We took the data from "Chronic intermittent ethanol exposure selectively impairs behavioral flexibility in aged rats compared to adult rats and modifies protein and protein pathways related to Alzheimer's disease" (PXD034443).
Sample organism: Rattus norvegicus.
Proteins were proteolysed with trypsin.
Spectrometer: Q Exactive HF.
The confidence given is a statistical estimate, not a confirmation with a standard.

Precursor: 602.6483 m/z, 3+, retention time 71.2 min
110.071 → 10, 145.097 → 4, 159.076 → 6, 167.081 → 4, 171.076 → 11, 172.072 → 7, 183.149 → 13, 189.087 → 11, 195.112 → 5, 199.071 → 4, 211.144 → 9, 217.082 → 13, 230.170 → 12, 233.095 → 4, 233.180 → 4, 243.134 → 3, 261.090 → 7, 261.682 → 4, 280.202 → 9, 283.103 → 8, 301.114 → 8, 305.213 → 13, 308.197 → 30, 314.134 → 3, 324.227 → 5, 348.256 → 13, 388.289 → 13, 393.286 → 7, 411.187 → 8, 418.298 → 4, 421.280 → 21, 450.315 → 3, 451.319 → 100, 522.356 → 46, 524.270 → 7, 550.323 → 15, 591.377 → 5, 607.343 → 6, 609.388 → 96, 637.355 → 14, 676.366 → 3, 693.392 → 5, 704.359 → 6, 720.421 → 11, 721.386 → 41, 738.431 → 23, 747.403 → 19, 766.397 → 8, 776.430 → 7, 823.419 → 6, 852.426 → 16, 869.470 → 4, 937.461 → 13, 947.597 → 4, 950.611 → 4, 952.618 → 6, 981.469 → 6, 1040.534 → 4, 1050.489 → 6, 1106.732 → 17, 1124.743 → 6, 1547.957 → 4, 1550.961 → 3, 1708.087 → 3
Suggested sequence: TDPPIIEGNMESAK(+304.21)
Posterior probability: 99%
Precursor mass error: +1.6 ppm
Intensity explained: 69%
Backbone bonds with an ion: 12 of 13
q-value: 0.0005
Source protein: Contactin-1 (Cntn1, Q63198)
Protein positions: 656-669
Species: Rattus norvegicus
Measured neutral mass: 1804.923 Da
Residues whose order the peaks leave open: T1-D2
Ions assigned:
110.071 → 10 = ?, 145.097 → 4 = ?, 159.076 → 6 = internal SA, 167.081 → 4 = ?, 171.076 → 11 = ?, 172.072 → 7 = internal GN, 183.149 → 13 = internal PI-CO, 189.087 → 11 = a2, 195.112 → 5 = internal PP, 199.071 → 4 = b2-H2O, 211.144 → 9 = internal PI, 217.082 → 13 = b2, 230.170 → 12 = ?, 233.095 → 4 = internal ME-CO, 233.180 → 4 = ?, 243.134 → 3 = internal IE, 261.090 → 7 = internal ME, 261.682 → 4 = y2++, 280.202 → 9 = ?, 283.103 → 8 = internal EGN-H2O, 301.114 → 8 = internal EGN, 305.213 → 13 = whole tag, 308.197 → 30 = internal PPI, 314.134 → 3 = b3, 324.227 → 5 = internal PII, 348.256 → 13 = ?, 388.289 → 13 = ?, 393.286 → 7 = ?, 411.187 → 8 = b4, 418.298 → 4 = ?, 421.280 → 21 = internal PPII, 450.315 → 3 = ?, 451.319 → 100 = y1, 522.356 → 46 = y2, 524.270 → 7 = b5, 550.323 → 15 = internal PPIIE, 591.377 → 5 = y3-H2O, 607.343 → 6 = internal PPIIEG, 609.388 → 96 = y3, 637.355 → 14 = b6, 676.366 → 3 = ?, 693.392 → 5 = ?, 704.359 → 6 = ?, 720.421 → 11 = y4-H2O, 721.386 → 41 = ?, 738.431 → 23 = y4, 747.403 → 19 = ?, 766.397 → 8 = b7, 776.430 → 7 = ?, 823.419 → 6 = b8, 852.426 → 16 = ?, 869.470 → 4 = y5, 937.461 → 13 = b9, 947.597 → 4 = ?, 950.611 → 4 = ?, 952.618 → 6 = ?, 981.469 → 6 = ?, 1040.534 → 4 = y7, 1050.489 → 6 = b10-H2O, 1106.732 → 17 = ?, 1124.743 → 6 = ?, 1547.957 → 4 = ?, 1550.961 → 3 = ?, 1708.087 → 3 = ?